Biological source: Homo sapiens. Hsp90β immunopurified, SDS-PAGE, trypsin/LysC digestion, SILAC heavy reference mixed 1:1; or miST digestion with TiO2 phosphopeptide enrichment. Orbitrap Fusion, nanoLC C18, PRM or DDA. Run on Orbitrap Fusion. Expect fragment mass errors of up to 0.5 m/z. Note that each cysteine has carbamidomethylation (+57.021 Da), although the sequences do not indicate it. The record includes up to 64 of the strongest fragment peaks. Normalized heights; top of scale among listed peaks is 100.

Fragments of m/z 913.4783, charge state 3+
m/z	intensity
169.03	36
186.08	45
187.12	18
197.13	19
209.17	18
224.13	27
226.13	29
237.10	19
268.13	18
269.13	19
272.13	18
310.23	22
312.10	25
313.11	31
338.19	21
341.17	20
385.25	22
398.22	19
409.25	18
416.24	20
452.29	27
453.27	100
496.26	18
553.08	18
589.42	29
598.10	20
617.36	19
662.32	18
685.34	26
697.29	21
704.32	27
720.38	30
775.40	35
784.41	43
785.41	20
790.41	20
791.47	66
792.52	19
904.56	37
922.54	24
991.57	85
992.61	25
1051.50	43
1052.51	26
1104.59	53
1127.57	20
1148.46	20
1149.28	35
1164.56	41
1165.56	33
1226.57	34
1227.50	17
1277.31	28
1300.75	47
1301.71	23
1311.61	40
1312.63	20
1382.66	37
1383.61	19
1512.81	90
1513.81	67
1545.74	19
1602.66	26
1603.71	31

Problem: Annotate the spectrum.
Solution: 269.13 = y2, 453.27 = y4, 589.42 = y5, 720.38 = y6, 791.47 = y7, 904.56 = y8, 991.57 = y9, 1104.59 = y10, 553.08 = y10^2+, 1300.75 = y12, 1512.81 = y14, 1148.46 = y21^2+, 1277.31 = y24^2+, 186.08 = b2, 790.41 = b8, 1127.57 = b11, 1226.57 = b12, 662.32 = b13^2+, 338.19 = y3-18, 922.54 = y17-18^2+, 169.03 = b2-17, 312.10 = b4-18, 313.11 = b4-17, 792.52 = y7 M+1, 992.61 = y9 M+1, 1227.50 = b12 M+1, 1301.71 = y12 M+1, 1513.81 = y14 M+1

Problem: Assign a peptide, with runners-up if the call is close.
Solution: ANSGLSMESIHVPDPVISIAMK(+8)PSNK(+8) (99%)

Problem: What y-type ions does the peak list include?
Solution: y2, y4, y5, y6, y7, y8, y9, y10, y12, y14, y21 and y24.

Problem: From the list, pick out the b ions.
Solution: b2, b8, b11, b12 and b13.

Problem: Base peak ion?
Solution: You are looking at y4 at m/z 453.27, which corresponds to the last 4 residues (PSNK), charge 1+.

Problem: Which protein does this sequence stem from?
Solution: Elongation factor G, mitochondrial (GFM1, Q96RP9), residues 435 to 460.